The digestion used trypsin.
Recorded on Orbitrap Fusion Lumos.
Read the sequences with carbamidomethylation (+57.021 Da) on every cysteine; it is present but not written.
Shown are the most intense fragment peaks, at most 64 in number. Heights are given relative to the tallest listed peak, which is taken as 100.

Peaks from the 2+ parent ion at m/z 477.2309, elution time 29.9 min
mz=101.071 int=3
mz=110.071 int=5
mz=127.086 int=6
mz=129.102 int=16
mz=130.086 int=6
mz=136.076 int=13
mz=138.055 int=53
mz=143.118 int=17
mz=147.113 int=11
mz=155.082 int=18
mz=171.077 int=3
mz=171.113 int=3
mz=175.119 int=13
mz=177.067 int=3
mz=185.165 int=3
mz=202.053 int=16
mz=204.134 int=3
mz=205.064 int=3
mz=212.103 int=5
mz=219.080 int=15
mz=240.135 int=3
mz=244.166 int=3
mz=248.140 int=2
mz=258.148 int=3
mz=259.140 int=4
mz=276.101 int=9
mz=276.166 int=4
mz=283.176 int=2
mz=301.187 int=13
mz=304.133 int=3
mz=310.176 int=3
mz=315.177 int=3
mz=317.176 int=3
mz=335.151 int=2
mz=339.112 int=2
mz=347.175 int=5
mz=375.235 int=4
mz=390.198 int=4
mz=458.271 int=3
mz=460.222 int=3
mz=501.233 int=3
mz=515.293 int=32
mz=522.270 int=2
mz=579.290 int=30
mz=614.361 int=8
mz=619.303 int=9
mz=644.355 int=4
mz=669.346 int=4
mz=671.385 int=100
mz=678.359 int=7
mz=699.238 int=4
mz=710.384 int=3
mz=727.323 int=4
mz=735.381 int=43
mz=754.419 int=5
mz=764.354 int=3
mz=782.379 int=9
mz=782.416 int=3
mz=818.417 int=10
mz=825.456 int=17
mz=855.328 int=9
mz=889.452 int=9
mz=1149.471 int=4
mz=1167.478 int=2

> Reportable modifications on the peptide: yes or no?
Yes, the peptide is modified: oxidation on M2 and oxidation on M6.

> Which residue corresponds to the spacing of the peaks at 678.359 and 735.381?
Taking the difference yields 57.022, in agreement with glycine (G), residue mass 57.021.

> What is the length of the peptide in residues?
Its length is 9 residues.

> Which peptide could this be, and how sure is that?
AM[Oxidation]GVGM[Oxidation]VTR (confidence 99%)

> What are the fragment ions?
y1 175.119
y2 276.166
y3 375.235
y4 522.270
y5 579.290
y6 678.359
y7 735.381
b2 219.080
b3 276.101
y2-NH3 259.140
y4-CH4SO 458.271
y5-CH4SO 515.293
y6-CH4SO 614.361
y7-CH4SO 671.385
y8-CH4SO 818.417
b2-CH4SO 155.082
b3-CH4SO 212.103
internal M[Oxidation]GV 304.133